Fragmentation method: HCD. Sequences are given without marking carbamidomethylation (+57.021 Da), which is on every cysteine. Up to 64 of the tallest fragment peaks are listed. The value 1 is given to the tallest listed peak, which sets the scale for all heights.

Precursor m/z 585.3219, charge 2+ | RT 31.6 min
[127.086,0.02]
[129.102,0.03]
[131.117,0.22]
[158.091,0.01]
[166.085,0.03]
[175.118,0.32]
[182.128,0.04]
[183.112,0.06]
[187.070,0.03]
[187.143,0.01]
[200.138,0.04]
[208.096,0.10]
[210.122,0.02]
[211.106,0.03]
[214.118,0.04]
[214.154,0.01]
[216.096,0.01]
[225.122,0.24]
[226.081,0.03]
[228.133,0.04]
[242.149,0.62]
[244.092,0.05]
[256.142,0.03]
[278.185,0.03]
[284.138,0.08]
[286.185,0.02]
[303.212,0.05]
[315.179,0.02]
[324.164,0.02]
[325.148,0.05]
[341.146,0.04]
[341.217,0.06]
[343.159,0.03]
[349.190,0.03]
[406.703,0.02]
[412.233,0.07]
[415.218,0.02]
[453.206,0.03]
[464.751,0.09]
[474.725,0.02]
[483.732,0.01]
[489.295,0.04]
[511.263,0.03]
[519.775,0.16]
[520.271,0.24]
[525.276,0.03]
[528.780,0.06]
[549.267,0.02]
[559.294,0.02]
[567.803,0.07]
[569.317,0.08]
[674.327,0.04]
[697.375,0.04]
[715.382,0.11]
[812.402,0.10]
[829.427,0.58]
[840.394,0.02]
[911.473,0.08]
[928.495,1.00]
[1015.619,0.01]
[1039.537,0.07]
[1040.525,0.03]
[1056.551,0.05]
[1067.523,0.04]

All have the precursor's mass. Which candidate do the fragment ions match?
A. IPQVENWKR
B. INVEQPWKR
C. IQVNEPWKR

(C)

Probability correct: 99%
Fragment annotation: 928.495: y7+; 242.149: b2+; 829.427: y6+; 175.118: y1+; 520.271: y8-NH3++; 225.122: b2-NH3+; 519.775: y8-H2O++; 715.382: y5+; 812.402: y6-NH3+; 464.751: y7++; 911.473: y7-NH3+; 569.317: y4-NH3+; 284.138: int(PW); 412.233: int(PWK); 528.780: y8++; 341.217: b3+; 1056.551: y8+; 244.092: int(NE); 303.212: y2+; 325.148: int(VNE-H2O); 200.138: int(QV-CO); 341.146: int(NEP); 697.375: y5-H2O+; 214.118: int(VN); 489.295: y3+; 228.133: int(QV); 226.081: int(NE-H2O); 256.142: int(PW-CO); 343.159: int(VNE); 349.190: y5-H2O++; 286.185: y2-NH3+; 406.703: y6-NH3++; 415.218: y6++; 315.179: int(WK); 214.154: a2+; 158.091: y1-NH3+; 216.096: int(NE-CO)